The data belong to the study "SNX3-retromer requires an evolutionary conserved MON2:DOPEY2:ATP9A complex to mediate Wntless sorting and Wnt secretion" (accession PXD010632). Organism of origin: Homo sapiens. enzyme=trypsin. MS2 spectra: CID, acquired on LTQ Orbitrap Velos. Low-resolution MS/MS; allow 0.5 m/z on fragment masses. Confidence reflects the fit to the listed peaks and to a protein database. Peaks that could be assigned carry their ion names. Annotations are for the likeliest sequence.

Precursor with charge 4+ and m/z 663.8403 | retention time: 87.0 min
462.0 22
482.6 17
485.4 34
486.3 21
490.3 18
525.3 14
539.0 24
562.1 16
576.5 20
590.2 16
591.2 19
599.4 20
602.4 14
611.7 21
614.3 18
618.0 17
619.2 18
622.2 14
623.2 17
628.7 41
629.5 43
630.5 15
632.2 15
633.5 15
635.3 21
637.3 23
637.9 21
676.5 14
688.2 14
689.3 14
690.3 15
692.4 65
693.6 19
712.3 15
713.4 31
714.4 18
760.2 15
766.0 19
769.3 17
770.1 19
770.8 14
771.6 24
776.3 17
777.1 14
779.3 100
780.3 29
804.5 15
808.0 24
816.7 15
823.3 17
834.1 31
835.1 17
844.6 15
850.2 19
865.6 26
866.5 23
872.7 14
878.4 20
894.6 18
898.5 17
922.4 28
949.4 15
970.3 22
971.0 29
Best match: not identified
Observed mass: 2651.332 Da